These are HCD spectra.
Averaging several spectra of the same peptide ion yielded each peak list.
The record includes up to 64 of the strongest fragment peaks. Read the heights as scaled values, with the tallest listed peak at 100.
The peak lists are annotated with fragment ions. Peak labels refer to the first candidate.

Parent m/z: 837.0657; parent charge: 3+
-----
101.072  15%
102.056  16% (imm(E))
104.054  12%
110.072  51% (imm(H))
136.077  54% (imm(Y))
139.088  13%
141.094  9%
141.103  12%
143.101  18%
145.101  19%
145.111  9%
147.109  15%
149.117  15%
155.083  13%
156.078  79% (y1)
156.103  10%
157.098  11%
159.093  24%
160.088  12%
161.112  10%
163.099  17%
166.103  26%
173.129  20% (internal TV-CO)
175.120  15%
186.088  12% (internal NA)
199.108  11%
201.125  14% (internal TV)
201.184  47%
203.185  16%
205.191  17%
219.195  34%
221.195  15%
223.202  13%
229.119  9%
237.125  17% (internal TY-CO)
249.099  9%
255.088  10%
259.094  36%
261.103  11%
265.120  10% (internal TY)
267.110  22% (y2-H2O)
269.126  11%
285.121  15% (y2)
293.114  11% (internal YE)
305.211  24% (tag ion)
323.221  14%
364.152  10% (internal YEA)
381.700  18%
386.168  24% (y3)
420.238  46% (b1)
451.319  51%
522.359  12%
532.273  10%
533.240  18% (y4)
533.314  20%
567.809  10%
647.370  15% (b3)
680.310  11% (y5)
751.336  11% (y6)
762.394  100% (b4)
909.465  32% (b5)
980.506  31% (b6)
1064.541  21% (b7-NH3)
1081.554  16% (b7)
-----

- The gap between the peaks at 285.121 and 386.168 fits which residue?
  The gap comes to 101.047. The residue that fits is threonine (T), residue mass 101.048.

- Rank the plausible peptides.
  [iTRAQ8plex]-DLNDFATVNATYEAFFTEH
Assignment confidence: 99%
Competing matches: none

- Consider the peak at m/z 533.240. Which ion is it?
  The m/z 533.240 peak is y4, meaning the last 4 residues (FTEH), charge 1+.

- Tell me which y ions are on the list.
  y1, y2, y3, y4, y5 and y6.

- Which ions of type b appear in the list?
  b1, b3, b4, b5, b6 and b7.

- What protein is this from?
  2-iminobutanoate/2-iminopropanoate deaminase (ridA, P0AF93), residues 80 to 98.